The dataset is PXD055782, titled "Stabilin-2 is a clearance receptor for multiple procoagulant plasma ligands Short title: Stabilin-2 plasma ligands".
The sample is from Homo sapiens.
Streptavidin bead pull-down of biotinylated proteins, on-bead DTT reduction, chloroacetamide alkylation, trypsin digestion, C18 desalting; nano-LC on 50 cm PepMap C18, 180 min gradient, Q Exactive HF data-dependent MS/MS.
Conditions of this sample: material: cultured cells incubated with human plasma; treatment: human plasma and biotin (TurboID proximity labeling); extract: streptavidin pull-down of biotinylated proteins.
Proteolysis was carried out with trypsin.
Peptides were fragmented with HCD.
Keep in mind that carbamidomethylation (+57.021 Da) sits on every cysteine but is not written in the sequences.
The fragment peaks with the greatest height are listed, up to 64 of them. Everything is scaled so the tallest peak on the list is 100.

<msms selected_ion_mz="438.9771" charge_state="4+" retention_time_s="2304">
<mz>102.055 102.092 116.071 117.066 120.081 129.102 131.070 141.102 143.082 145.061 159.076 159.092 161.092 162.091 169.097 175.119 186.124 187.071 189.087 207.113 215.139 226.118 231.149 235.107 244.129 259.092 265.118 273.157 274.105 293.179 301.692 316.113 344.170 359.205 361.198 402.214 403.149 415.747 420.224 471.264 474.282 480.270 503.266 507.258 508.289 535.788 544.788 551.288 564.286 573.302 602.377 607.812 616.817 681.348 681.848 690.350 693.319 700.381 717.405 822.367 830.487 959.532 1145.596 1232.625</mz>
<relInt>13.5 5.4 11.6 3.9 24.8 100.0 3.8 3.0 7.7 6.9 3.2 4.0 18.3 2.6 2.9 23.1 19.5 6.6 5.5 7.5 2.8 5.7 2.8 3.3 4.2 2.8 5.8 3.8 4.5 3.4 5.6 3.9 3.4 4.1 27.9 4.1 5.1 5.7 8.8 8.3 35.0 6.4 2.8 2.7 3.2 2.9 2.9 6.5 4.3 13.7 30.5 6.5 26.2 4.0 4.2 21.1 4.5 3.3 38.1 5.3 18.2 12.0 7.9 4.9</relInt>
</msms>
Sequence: TSGKFSGEELDKLWR (0.99)
Mods: none; Molecular formula: C78H121N21O25; Calculated monoisotopic mass: 1751.8842 Da; Precursor mass error: -2.8 ppm; Share of listed intensity explained: 72%; Bonds covered: 14 of 14; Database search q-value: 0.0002; From protein: Alpha-2-macroglobulin receptor-associated protein (LRPAP1, P30533); Residues: 160-174; Protein's organism: Homo sapiens; Precursor neutral mass: 1751.879 Da
Fragment annotation: [(175.119, "y1"), (361.198, "y2"), (474.282, "y3"), (602.377, "y4"), (301.692, "y4(2+)"), (717.405, "y5"), (359.205, "y5(2+)"), (830.487, "y6"), (415.747, "y6(2+)"), (959.532, "y7"), (480.270, "y7(2+)"), (544.788, "y8(2+)"), (1145.596, "y9"), (573.302, "y9(2+)"), (1232.625, "y10"), (616.817, "y10(2+)"), (690.350, "y11(2+)"), (503.266, "y12(3+)"), (551.288, "y14(3+)"), (189.087, "b2"), (344.170, "y2-NH3"), (293.179, "y4-NH3(2+)"), (700.381, "y5-NH3"), (471.264, "y7-H2O(2+)"), (535.788, "y8-H2O(2+)"), (607.812, "y10-H2O(2+)"), (681.348, "y11-H2O(2+)"), (161.092, "a2"), (117.066, "int. SG-CO"), (145.061, "int. SG"), (159.076, "int. GE-CO"), (186.124, "int. GK"), (187.071, "int. GE"), (207.113, "int. FS-CO"), (235.107, "int. FS"), (244.129, "int. DK"), (259.092, "int. EE"), (273.157, "int. SGK"), (274.105, "int. SGE"), (316.113, "int. GEE"), (420.224, "int. SGKF"), (102.055, "imm E"), (120.081, "imm F"), (159.092, "imm W"), (681.848, "y11-H2O(2+) 13C")]